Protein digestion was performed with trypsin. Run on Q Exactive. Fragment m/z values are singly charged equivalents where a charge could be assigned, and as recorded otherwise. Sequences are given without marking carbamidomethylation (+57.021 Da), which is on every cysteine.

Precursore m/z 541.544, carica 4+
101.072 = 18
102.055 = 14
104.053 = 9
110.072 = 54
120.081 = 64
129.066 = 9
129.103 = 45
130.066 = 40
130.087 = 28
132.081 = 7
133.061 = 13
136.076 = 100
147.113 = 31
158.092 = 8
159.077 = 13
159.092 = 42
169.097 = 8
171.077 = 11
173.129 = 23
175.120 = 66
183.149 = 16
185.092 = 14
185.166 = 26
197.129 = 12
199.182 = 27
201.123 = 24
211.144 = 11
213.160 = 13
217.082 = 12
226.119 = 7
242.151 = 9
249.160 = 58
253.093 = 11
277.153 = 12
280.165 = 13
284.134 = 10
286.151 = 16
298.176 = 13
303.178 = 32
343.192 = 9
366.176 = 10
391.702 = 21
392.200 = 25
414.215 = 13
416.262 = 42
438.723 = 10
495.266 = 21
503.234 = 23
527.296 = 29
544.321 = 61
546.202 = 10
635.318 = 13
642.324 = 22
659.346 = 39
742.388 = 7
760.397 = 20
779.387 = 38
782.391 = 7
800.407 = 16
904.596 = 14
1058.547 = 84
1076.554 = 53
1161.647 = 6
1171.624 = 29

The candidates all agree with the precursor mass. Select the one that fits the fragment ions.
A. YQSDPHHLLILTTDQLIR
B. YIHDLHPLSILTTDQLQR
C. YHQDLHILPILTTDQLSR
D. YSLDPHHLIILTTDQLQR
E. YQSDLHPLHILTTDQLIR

B, sequence YIHDLHPLSILTTDQLQR. How many b and y ions does each candidate match? 3 for A, 13 for B, 1 for C, 8 for D and 3 for E.

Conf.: 0.99
Fragment assignments: imm. Y 136.076, b9-H2O 1058.547, y1 175.120, y4 544.321, a2 249.160, imm. H 110.072, b9 1076.554, y3 416.262, y5 659.346, b6 779.387, y2 303.178, y4-NH3 527.296, b10-H2O 1171.624, LS internal 201.123, HDLH internal 503.234, LS-CO internal 173.129, b5 642.324, b8²⁺ 495.266, y6 760.397, imm. Q 101.072, y2-NH3 286.151, PL-CO internal 183.149, b3 414.215, PLS-H2O internal 280.165, PLS internal 298.176, TD internal 217.082, b2 277.153, HD internal 253.093, PL internal 211.144, b7²⁺ 438.723, IHD internal 366.176, QL internal 242.151, y1-NH3 158.092, y6-H2O 742.388